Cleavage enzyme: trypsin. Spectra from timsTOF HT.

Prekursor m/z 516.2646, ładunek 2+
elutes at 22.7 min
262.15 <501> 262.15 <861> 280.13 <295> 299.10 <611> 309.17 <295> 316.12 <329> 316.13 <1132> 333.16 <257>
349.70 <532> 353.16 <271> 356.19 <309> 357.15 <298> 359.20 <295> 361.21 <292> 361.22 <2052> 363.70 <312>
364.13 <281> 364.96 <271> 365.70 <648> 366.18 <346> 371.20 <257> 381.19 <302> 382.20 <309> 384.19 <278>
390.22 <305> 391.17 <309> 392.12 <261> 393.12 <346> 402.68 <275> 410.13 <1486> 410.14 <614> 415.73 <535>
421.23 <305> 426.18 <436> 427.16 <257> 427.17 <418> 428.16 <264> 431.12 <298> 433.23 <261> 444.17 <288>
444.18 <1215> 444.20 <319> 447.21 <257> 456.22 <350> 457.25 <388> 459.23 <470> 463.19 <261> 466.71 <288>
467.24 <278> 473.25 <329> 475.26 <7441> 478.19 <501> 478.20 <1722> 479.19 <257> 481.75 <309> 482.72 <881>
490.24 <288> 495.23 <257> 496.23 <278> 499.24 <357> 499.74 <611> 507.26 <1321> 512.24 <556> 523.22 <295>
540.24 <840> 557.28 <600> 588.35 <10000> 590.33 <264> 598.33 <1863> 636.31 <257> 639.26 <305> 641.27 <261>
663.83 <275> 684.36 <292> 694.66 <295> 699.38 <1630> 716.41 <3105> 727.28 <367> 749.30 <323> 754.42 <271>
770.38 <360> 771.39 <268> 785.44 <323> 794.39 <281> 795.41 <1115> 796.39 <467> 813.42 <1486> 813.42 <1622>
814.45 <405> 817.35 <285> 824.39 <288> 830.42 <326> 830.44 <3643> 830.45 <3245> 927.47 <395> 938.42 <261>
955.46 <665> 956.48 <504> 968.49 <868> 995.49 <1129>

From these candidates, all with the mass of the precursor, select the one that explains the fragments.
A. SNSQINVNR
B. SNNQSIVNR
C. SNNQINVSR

C. Count the b and y ions that match: 2 for A, 6 for B and 10 for C.

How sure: 0.99
What each peak is: 262.15: y2, 361.22: y3, 475.26: y4, 588.35: y5, 716.41: y6, 830.45: y7, 415.73: y7++, 316.13: b3, 444.18: b4, 770.38: b7, 457.25: y4-H2O, 699.38: y6-NH3, 349.70: y6-H2O++, 813.42: y7-NH3, 927.47: y8-NH3, 299.10: b3-NH3, 426.18: b4-H2O, 427.16: b4-NH3, 540.24: b5-NH3, 507.26: prec-H2O++, 356.19: int(NQI), 357.15: int(NNQ)